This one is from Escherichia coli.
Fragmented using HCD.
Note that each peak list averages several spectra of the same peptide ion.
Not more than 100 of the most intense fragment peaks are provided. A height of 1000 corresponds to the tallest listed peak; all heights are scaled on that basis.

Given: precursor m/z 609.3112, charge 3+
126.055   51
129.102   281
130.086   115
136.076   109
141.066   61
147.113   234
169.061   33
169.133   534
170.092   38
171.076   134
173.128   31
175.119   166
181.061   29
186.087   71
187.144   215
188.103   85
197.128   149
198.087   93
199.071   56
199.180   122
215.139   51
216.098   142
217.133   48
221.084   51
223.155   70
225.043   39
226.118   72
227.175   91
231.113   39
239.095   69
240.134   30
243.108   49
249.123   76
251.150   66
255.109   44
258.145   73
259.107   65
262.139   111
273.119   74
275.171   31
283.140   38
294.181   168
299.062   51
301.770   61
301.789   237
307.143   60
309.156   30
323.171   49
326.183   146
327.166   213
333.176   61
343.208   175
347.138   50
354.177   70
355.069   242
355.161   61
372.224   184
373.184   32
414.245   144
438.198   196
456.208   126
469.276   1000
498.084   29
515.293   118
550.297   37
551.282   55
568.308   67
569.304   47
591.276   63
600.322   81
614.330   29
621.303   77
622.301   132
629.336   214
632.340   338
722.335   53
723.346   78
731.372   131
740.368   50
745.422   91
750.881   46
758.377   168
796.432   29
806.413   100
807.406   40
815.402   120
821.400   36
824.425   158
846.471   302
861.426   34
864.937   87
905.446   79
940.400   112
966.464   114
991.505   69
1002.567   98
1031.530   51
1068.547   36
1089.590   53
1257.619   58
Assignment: PVESRPASPFENTAPAR, 99%
Molecular formula: C79H124N24O26
Monoisotopic mass: 1824.9119 Da
Intensity explained: 24%
Cleavages seen: 12 of 16
Protein match: Protein TonB (tonB, P02929)
Order not fixed by the main ion series: S4-R5, P6-S8, P15-A16
Fragment ions: 169.13 = a(2) | 629.34 = y(6) | 343.21 = y(3) | 758.38 = y(7) | 175.12 = y(1) | 824.43 = b(8) | 197.13 = b(2) | 414.25 = y(4) | 815.40 = y(15)^2 | 515.29 = y(5) | 806.41 = b(8)-H2O | 864.94 = y(16)^2 | 905.45 = y(8) | 1257.62 = y(12) | 740.37 = y(7)-H2O | 569.30 = b(5) | 750.88 = y(14)^2 | 807.41 = b(8)-NH3 | 1068.55 = b(10) | 373.18 = internal ESR | 240.13 = internal APA | 796.43 = a(8)